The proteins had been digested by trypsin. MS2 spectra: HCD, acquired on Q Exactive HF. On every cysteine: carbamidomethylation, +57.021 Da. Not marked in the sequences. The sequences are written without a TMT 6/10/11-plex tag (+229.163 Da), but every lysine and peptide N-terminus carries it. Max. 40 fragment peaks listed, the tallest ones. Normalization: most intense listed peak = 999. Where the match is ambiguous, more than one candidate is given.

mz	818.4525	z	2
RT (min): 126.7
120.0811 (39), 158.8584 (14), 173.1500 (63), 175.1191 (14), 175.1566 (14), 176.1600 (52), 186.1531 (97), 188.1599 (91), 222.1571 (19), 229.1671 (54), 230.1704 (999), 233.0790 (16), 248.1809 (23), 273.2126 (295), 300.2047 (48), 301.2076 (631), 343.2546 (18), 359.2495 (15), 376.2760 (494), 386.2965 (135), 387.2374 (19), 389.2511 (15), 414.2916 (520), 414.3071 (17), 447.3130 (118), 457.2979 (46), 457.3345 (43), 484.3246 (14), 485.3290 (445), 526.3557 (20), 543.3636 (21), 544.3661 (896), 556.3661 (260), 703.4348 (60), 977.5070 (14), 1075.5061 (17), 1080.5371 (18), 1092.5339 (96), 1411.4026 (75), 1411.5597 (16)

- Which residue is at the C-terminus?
  The residue is lysine (K).

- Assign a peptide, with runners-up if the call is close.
  ALAAFNCDPAK
How sure: secure, 99%

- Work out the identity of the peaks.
  120.0811  imm(F)
230.1704  whole tag
273.2126  a1
301.2076  b1
359.2495  y1-17
376.2760  y1
386.2965  a2
414.2916  b2
447.3130  y2
457.3345  a3
485.3290  b3
526.3557  y3-18
544.3661  y3
556.3661  b4
703.4348  b5
977.5070  b7
1075.5061  b8-17
1080.5371  y7
1092.5339  b8